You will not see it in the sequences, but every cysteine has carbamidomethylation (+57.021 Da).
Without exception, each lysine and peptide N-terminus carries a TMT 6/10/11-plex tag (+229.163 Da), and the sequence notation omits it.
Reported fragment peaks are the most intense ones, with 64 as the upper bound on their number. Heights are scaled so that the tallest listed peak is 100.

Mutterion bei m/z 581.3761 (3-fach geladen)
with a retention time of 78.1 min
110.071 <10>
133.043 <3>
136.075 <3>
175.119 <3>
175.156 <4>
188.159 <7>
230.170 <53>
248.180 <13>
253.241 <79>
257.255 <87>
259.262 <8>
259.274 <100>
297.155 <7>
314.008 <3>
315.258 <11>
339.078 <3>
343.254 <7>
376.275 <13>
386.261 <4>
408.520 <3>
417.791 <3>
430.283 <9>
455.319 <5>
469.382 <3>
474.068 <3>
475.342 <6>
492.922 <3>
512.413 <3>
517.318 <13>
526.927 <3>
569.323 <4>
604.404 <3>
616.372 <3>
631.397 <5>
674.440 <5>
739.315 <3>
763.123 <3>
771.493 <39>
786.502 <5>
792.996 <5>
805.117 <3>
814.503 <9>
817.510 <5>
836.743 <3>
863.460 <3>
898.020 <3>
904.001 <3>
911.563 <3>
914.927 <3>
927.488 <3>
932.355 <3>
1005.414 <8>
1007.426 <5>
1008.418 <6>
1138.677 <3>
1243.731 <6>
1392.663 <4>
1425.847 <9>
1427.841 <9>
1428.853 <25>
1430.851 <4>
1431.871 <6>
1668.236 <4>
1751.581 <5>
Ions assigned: 230.170 = whole tag, 771.493 = y5+, 517.318 = b3+, 376.275 = y1+, 315.258 = a1+, 430.283 = b2+, 343.254 = b1+, 475.342 = y2+, 674.440 = y4+
Sequence: LSSPKPAQVK, 0.90
Modified residues: only the fixed ones
Error: -0.3 ppm
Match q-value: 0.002
Protein: Apple domain-containing protein (MGAL_10B049696, A0A8B6CCQ6)
Residues: 1161-1170
Protein's organism: Mytilus galloprovincialis
Precursor neutral mass: 1741.106 Da
Residues the ladder does not order: P4-K5, A7-Q8

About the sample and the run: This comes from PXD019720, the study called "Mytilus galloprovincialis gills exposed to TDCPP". The sample is from Mytilus galloprovincialis. Sample details: run type: fraction series; material: gills; mixed conditions: control, solvent control (acetone) and TDCPP 10 µg/L at 7 and 28 days; extract: high pH reversed-phase peptide fraction; fraction: fraction 8. The digestion used trypsin. Data were collected on LTQ Orbitrap Elite.